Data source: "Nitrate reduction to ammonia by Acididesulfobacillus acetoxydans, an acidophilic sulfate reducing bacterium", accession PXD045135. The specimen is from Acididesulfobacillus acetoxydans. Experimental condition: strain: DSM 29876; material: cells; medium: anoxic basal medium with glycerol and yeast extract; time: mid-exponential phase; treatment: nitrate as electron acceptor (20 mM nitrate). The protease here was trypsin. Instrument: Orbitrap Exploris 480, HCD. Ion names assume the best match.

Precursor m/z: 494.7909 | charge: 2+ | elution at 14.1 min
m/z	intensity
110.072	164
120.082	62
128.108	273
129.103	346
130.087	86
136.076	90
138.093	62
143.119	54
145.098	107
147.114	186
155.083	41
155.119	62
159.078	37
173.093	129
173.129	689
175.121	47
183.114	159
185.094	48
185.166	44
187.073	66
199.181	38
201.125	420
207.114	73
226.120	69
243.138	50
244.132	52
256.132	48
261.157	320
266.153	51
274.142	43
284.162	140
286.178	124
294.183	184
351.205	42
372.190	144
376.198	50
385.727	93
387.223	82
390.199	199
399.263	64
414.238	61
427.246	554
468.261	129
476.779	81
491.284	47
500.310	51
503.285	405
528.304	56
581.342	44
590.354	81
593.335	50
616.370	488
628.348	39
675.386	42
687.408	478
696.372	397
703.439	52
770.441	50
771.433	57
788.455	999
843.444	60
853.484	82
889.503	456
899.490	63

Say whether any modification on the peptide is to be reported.
No, nothing to report.

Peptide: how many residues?
9 residues long.

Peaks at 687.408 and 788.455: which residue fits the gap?
Measured gap 101.047 versus residue mass 101.048: a match to threonine (T).

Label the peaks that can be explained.
147.114 y1; 261.157 y2; 390.199 y3; 503.285 y4; 616.370 y5; 687.408 y6; 788.455 y7; 889.503 y8; 201.125 b2; 129.103 y1-H2O; 130.087 y1-NH3; 244.132 y2-NH3; 372.190 y3-H2O; 243.138 y4-H2O(2+); 770.441 y7-H2O; 771.433 y7-NH3; 385.727 y7-H2O(2+); 183.114 b2-H2O; 284.162 b3-H2O; 173.129 a2; 145.098 internal TA-CO; 155.083 internal TA-H2O; 173.093 internal TA; 256.132 internal TTA-H2O; 274.142 internal TTA; 286.178 internal TAL; 387.223 internal TTAL; 399.263 internal TALL

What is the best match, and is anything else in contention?
VTTALLENK [99%]
Probably mixed in: VRPDIDFK (2+), giving 294.183 y2; 468.261 b4; 581.342 b5; 696.372 b6; 843.444 b7